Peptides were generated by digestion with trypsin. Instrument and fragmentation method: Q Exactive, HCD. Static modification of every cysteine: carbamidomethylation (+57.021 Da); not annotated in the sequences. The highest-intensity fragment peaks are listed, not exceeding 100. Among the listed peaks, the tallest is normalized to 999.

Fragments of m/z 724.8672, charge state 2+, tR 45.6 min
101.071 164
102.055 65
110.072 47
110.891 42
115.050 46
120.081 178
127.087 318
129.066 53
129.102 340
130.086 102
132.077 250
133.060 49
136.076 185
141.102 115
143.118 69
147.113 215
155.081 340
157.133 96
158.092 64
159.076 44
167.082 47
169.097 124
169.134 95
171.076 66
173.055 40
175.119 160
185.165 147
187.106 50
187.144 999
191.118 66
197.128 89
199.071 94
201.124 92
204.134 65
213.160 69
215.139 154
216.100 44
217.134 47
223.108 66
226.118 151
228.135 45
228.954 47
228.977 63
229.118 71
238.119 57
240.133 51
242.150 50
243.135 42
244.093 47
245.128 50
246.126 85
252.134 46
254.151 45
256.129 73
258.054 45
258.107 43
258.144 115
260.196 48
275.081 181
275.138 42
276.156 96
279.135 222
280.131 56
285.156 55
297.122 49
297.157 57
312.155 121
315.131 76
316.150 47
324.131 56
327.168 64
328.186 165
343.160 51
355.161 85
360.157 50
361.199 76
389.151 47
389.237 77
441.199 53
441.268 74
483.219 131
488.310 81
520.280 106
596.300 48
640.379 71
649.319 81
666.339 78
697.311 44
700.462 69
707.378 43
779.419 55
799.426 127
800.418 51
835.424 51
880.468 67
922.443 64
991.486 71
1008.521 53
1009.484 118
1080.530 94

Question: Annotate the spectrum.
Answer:
* 147.113 = y1
* 276.156 = y2
* 389.237 = y3
* 520.280 = y4
* 649.319 = y5
* 835.424 = y7
* 922.443 = y8
* 1009.484 = y9
* 1080.530 = y10
* 215.139 = b2
* 800.418 = b9
* 129.102 = y1-H2O
* 130.086 = y1-NH3
* 258.144 = y2-H2O
* 991.486 = y9-H2O
* 197.128 = b2-H2O
* 254.151 = b3-H2O
* 596.300 = b7-H2O
* 187.144 = a2
* 226.118 = internal GPA
* 238.119 = internal PAS-H2O
* 256.129 = internal PAS
* 316.150 = internal SVE
* 343.160 = internal PASS
* 360.157 = internal VEM
* 102.055 = E immonium

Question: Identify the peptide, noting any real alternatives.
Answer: TIGPASSSVEMLEK
Match confidence: 0.99